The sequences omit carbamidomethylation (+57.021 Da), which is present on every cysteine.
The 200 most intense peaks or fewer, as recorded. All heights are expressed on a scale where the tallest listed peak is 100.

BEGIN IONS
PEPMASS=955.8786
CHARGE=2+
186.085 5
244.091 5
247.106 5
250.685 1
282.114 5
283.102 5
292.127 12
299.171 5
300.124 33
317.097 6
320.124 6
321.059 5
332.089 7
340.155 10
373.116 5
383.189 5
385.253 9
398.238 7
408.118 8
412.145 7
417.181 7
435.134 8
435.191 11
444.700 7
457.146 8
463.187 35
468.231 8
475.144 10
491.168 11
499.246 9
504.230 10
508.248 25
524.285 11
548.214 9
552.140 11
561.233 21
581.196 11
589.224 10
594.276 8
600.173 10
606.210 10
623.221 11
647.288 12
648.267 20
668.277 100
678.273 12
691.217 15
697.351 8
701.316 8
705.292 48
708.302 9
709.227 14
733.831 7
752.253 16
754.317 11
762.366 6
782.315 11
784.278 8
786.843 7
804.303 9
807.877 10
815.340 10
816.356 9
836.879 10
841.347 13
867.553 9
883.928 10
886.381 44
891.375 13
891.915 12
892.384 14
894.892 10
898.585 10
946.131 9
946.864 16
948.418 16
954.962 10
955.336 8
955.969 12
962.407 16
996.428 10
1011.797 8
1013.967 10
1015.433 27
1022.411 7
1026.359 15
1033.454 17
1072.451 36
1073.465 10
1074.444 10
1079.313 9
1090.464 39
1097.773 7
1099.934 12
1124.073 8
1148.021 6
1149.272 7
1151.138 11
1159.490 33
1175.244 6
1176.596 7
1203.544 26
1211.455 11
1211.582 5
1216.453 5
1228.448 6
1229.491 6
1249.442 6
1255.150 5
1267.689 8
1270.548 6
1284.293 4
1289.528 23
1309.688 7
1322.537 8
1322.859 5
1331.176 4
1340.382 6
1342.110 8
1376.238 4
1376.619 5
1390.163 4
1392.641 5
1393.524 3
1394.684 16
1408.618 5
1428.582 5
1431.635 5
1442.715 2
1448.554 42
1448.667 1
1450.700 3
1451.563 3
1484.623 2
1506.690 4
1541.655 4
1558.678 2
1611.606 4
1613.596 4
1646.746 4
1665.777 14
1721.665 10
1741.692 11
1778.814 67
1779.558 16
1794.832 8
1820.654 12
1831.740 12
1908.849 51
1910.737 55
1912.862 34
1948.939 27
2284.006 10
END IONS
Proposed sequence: NGQYCESGEAFCFEGR - 99%
PTMs: only the fixed ones; Chemical formula: C79H111N23O29S2; Calculated monoisotopic mass: 1909.7359 Da; Mass error: +3.5 ppm; Bonds covered: 10 of 15; Protein's organism: Mus musculus; Observed mass: 1909.743 Da
Fragment ions: 282.114 b3-H2O; 283.102 b3-NH3; 300.124 b3; 463.187 b4; 508.248 y4; 581.196 QYCE internal; 606.210 b5-NH3; 623.221 b5; 668.277 y5; 752.253 b6; 815.340 y6; 886.381 y7; 946.864 precursor-H2O++; 1015.433 y8; 1072.451 y9; 1159.490 y10; 1448.554 y12; 1611.606 y13; 1721.665 y14-H2O; 1910.737 precursor

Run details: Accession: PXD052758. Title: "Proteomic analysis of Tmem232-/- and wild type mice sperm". Derived from Mus musculus. The protease used was trypsin. Acquisition instrument: timsTOF Pro. These are deconvoluted peaks, so an ion of higher charge, the precursor included, can appear at its 1+ m/z.